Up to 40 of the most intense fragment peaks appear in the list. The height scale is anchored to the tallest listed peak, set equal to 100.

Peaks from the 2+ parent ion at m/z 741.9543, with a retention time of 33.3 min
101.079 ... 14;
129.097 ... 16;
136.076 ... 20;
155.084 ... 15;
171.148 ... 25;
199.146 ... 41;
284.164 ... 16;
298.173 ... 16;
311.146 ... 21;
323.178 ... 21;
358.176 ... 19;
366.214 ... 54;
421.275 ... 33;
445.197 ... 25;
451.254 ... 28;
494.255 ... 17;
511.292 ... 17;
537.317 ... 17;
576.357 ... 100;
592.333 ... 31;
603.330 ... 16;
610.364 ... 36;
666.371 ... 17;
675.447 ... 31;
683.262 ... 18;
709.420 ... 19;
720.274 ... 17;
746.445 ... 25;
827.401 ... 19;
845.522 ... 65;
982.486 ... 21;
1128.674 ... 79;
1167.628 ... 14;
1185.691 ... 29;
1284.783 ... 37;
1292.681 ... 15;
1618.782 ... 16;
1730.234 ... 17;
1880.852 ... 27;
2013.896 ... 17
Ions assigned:
- a2, 171.148
- b2, 199.146
- y3, 366.214
- y5, 576.357
- y7, 746.445
- y8, 845.522
- y11, 1128.674
- y12, 1185.691
- y13, 1284.783
Best hit: VVVGPSVVAVPLPLH
Posterior probability: 99%
Competing matches: nothing close
Modifications: none; Molecular formula: C71H119N17O17; Monoisotopic mass: 1481.8970 Da; Bond coverage: 7 of 14; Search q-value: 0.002; Taxon: Bos taurus; Residues whose order the peaks leave open: P5-V7, A9-V10, P11-L12, P13-H15

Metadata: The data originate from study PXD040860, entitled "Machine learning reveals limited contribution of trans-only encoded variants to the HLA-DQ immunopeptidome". The sample derives from Homo sapiens. The sample: run type: fraction series; strain: IHW09093; material: HLA-homozygous B lymphoblastoid cells; medium: RPMI with 15% fetal bovine serum and sodium pyruvate; extract: HLA-DQ-bound peptides (SPVL3 antibody affinity eluate); fraction: RP-HPLC fraction 24. Proteolytic digestion was not part of the sample preparation. Instrument of acquisition: TripleTOF 5600.